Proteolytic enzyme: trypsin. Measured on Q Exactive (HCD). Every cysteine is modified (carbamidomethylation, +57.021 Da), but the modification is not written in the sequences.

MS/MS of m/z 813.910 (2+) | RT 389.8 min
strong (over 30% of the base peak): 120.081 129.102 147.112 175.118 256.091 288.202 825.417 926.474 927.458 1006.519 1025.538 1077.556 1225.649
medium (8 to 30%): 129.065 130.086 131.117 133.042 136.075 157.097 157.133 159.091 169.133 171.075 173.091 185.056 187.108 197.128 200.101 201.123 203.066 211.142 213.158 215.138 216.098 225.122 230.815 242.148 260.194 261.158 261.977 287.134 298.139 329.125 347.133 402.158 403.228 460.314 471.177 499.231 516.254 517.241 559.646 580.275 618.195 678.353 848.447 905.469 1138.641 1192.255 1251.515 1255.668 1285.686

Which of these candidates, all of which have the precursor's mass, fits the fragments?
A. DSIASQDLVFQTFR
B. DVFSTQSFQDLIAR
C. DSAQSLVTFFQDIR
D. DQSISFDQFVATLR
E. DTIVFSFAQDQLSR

Choice C (DSAQSLVTFFQDIR). Matching the b and y ions to the spectrum gives 3 for A, 2 for B, 11 for C, 2 for D and 1 for E.

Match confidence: 0.99
Fragment annotation:
| m/z | ion |
|---|---|
| 175.118 | y(1)+ |
| 288.202 | y(2)+ |
| 403.228 | y(3)+ |
| 678.353 | y(5)+ |
| 825.417 | y(6)+ |
| 926.474 | y(7)+ |
| 1025.538 | y(8)+ |
| 1138.641 | y(9)+ |
| 1225.649 | y(10)+ |
| 203.066 | b(2)+ |
| 402.158 | b(4)+ |
| 185.056 | b(2)-H2O+ |
| 256.091 | b(3)-H2O+ |
| 471.177 | b(5)-H2O+ |
| 200.101 | int(AQ) |
| 201.123 | int(SL) |
| 213.158 | int(LV) |
| 216.098 | int(QS) |
| 287.134 | int(SAQ) |
| 120.081 | Imm-F |
Looks chimeric with: VSCLGVTCDGMAIATGSWDSLLK (3+, m/z 814.39): y(1)+ 147.112, b(2)+ 187.108, y(2)+ 260.194, y(4)+ 460.314, b(5)+ 517.241, y(7)+ 848.447, y(8)+ 905.469, y(9)+ 1006.519, y(10)+ 1077.556, b(12)+ 1251.515